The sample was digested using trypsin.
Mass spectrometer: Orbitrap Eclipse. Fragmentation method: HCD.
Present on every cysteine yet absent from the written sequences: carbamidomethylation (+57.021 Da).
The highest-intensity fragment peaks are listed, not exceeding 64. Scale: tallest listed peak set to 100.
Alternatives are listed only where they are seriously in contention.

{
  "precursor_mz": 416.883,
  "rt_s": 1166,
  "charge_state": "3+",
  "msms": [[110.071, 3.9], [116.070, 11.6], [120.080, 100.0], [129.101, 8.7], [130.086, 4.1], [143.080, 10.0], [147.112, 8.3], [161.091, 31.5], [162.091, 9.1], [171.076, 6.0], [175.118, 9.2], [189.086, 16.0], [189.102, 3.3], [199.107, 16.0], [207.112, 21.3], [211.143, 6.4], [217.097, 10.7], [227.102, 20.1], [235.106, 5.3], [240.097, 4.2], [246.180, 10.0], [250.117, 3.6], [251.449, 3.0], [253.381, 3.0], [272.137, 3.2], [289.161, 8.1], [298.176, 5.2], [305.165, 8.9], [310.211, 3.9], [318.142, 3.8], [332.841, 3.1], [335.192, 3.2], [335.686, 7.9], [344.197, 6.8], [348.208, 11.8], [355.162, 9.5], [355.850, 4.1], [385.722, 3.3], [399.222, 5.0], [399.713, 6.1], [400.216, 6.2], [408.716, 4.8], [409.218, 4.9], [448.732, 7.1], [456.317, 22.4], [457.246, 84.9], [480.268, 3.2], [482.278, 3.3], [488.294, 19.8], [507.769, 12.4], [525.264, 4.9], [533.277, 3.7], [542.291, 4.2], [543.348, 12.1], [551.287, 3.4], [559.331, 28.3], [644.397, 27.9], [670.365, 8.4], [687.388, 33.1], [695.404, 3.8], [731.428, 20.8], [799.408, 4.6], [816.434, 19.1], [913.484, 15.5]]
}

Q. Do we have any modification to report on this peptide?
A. Modifications to report: none.

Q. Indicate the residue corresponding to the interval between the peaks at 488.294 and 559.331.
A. Observed 71.037, residue mass 71.037, matched to alanine (A).

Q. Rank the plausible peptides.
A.
- FSTPEQAAKNR [99%]

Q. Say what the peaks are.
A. {"120.080": "imm F", "143.080": "internal AA", "161.091": "internal ST-CO", "171.076": "internal ST-H2O", "175.118": "y1", "189.086": "internal ST", "199.107": "internal TP", "207.112": "a2", "217.097": "b2-H2O", "227.102": "internal PE", "235.106": "b2", "272.137": "y2-NH3", "289.161": "y2", "305.165": "y8+++", "318.142": "b3-H2O", "335.686": "y6-NH3++", "344.197": "y6++", "355.162": "internal PEQ", "399.713": "y7-H2O++", "400.216": "y7-H2O++ 13C", "408.716": "y7++", "409.218": "y7++ 13C", "448.732": "y8-NH3++", "457.246": "y8++", "488.294": "y4", "507.769": "y9++", "551.287": "y10++", "559.331": "y5", "670.365": "y6-NH3", "687.388": "y6", "799.408": "y7-NH3", "816.434": "y7", "913.484": "y8"}